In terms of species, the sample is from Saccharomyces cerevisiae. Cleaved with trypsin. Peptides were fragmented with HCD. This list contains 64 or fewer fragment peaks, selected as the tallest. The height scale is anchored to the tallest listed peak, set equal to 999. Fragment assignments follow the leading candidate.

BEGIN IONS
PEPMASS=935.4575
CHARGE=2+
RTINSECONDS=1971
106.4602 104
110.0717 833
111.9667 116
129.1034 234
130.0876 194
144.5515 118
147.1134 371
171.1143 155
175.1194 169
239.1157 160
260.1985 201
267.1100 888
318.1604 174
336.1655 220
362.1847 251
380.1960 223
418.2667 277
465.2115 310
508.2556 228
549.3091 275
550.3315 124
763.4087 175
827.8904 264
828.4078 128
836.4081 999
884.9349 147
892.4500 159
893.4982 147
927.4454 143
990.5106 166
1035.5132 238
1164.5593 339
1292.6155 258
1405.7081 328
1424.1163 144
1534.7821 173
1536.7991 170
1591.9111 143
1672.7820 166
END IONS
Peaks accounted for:
y(1)	147.1134
y(2)	260.1985
y(4)	418.2667
y(5)	549.3091
y(7)	763.4087
y(10)	1035.5132
y(11)	1164.5593
y(12)	1292.6155
y(13)	1405.7081
y(15)++	836.4081
y(16)++	884.9349
b(3)	336.1655
b(4)	465.2115
y(1)-H2O	129.1034
y(1)-NH3	130.0876
y(15)-NH3++	827.8904
b(3)-H2O	318.1604
a(2)	171.1143
int(HE-CO)	239.1157
int(HE)	267.1100
int(HEI-H2O)	362.1847
int(HEI)	380.1960
int(HEIQ)	508.2556
imm. H	110.0717
Candidates, best first: {"TPHEIQEANSVDMSALK": "almost certain"}
Mods: none
Molecular formula: C78H128N22O29S
Error: +3.5 ppm
Share of listed intensity explained: 78%
Backbone bonds with an ion: 12 of 16
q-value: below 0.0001
Observed mass: 1868.900 Da
Order taken from the database: A8-S10, V11-D12, S14-A15